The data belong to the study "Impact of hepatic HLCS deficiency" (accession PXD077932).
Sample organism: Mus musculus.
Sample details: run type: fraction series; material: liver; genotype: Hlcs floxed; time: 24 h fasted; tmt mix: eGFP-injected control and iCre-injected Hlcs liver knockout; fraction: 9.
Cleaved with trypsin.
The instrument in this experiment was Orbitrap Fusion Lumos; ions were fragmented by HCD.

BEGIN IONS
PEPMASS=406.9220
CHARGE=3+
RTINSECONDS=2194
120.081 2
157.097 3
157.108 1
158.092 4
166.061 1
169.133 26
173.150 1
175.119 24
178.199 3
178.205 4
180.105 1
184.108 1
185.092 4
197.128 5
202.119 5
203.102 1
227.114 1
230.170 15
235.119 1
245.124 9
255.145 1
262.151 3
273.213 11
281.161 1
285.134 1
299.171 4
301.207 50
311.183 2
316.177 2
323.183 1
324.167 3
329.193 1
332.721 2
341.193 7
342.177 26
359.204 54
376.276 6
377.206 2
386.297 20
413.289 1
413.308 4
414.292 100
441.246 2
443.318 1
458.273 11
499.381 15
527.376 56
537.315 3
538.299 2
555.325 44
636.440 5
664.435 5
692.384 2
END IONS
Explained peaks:
internal PS-CO 157.10
y1-H2O 157.11
y1-NH3 158.09
internal PV-CO 169.13
y1 175.12
y3^2 180.11
internal PS 185.09
internal PV 197.13
whole tag 230.17
internal HP 235.12
y2-NH3 245.12
y2 262.15
a1 273.21
b1 301.21
b4^2 332.72
y3-H2O 341.19
y3-NH3 342.18
y3 359.20
a2 386.30
b2 414.29
y4-NH3 441.25
y4 458.27
a3 499.38
b3 527.38
y5-H2O 537.32
y5-NH3 538.30
y5 555.33
a4 636.44
b4 664.44
y6 692.38
Candidates:
  [TMT6plex]-ALLHPVPSR: near certain
PTMs: a TMT 6/10/11-plex tag on the N-terminus
Chemical formula: C53[13C]4H96N15[15N]O13
Bond coverage: 8 of 8
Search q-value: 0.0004
Taxon: Mus musculus
Neutral mass: 1217.744 Da
Order not fixed by the main ion series: none